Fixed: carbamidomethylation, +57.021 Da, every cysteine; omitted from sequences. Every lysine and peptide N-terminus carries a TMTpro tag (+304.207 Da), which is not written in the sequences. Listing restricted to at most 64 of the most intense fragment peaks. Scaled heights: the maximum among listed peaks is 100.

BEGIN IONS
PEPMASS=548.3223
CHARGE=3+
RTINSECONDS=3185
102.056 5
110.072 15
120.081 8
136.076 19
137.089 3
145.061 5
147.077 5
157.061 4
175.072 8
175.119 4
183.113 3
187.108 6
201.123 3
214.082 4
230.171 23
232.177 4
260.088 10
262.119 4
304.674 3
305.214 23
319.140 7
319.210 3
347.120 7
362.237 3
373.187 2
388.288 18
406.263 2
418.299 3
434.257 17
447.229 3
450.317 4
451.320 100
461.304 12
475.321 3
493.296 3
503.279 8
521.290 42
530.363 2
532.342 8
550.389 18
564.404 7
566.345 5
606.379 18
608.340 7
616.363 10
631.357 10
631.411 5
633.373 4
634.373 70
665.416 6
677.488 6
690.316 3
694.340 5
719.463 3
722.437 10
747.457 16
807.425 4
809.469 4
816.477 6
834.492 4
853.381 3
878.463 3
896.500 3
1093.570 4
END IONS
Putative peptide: ESLISSGDVK - firm, 99%
Modifications: only the fixed ones
Molecular formula: C59[13C]14H125N13[15N]4O24
Theoretical neutral mass: 1641.9434 Da
Cleavages seen: 9 of 9
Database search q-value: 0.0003
Neutral mass: 1641.945 Da
What each peak is: 451.32 = y(1), 550.39 = y(2), 665.42 = y(3), 722.44 = y(4), 809.47 = y(5), 896.50 = y(6), 434.26 = b(1), 521.29 = b(2), 634.37 = b(3), 747.46 = b(4), 834.49 = b(5), 1093.57 = b(8), 503.28 = b(2)-H2O, 616.36 = b(3)-H2O, 816.48 = b(5)-H2O, 406.26 = a(1), 493.30 = a(2), 606.38 = a(3), 719.46 = a(4), 145.06 = int. SG, 147.08 = int. SS-CO, 157.06 = int. SS-H2O, 175.07 = int. SS, 183.11 = int. SL-H2O, 201.12 = int. SL, 260.09 = int. SGD, 347.12 = int. SSGD, 102.06 = E immonium, 305.21 = intact tag

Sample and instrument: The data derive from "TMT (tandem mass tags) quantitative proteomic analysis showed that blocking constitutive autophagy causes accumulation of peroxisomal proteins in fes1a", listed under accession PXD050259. Biological source: Arabidopsis thaliana. Conditions of this sample: material: seedlings; medium: MS solid medium. Proteins were digested with trypsin. For these measurements the instrument was Q Exactive HF and fragmentation was done by HCD.